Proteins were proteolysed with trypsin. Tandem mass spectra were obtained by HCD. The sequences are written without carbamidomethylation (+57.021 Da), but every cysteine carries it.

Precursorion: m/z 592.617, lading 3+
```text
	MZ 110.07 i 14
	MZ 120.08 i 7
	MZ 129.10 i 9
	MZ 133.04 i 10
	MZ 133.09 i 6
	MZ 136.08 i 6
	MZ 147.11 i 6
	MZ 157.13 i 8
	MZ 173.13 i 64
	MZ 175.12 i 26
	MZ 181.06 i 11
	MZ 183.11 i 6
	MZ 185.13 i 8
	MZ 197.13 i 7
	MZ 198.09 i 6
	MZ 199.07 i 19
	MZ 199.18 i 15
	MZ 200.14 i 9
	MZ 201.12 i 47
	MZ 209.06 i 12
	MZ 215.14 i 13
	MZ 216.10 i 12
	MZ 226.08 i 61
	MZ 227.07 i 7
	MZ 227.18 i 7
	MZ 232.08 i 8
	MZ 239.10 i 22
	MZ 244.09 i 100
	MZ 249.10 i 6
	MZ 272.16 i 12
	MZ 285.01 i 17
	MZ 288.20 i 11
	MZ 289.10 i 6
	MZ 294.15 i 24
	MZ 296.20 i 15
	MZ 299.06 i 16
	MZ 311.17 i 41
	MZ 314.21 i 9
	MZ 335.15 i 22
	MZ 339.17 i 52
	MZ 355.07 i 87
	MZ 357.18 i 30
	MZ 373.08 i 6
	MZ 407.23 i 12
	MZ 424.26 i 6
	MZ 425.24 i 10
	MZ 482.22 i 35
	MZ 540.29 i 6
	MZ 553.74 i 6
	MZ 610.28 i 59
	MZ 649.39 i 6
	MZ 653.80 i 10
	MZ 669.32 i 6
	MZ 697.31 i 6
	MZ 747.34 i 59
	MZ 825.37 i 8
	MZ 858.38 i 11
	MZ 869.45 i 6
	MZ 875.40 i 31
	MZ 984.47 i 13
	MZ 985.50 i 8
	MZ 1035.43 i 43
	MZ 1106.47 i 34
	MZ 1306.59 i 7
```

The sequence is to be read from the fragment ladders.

A precursor at m/z 592.617 with charge 3+ means a neutral mass of 1774.829 Da.

y ladder as read from the C-terminus, with water plus a proton (19.018) as the base:
y1 175.12: +156.10 = R
y2 335.15: +160.03 = C(+57.02)
y3 482.22: +147.07 = F
y4 610.28: +128.06 = Q
y5 747.34: +137.06 = H
y6 875.40: +128.06 = Q
y7 1035.43: +160.03 = C(+57.02)
y8 1106.47: +71.04 = A
y10 1306.59: +200.12 = a gap that could be L/I + S, or T + V
Delta mass, final y ion to intact peptide (MH+): 469.25 = an open gap

The b-ion series, read from the N-terminus, with a start of 1.007 (one proton):
b2 244.09: +243.08 = a gap that could be D + Q, or E + N, or G + W
b3 357.18: +113.09 = L/I

From b 357.18, y 1306.59 and the neutral mass: 113.07 = L/I

Partial sequence: [gap 243.08]LL[gap 200.12]ACQHQFCR. Any L could be I.

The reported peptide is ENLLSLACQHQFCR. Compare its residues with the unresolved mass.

243.08 Da is EN, whose residues add up to 243.086.
200.12 Da is SL, whose residues add up to 200.116.
Its calculated mass is 1774.824 Da, and the precursor gives 1774.829.

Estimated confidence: 0.99
Assigned peaks: imm. H = 110.07, imm. F = 120.08, imm. C(cam) = 133.04, int LA-28 = 157.13, int LS-28 = 173.13, y1 = 175.12, int LS-18 = 183.11, int LA = 185.13, int LL-28 = 199.18, int LS = 201.12, a2 = 216.10, b2-18 = 226.08, b2-17 = 227.07, int LL = 227.18, int AC = 232.08, b2 = 244.09, int SLA = 272.16, int CQ = 289.10, int LLS-18 = 296.20, int LLS = 314.21, y2 = 335.15, b3-18 = 339.17, b3 = 357.18, y3 = 482.22, y8^2+ = 553.74, y4 = 610.28, y10^2+ = 653.80, y5 = 747.34, y6 = 875.40, y7 = 1035.43, y8 = 1106.47, y10 = 1306.59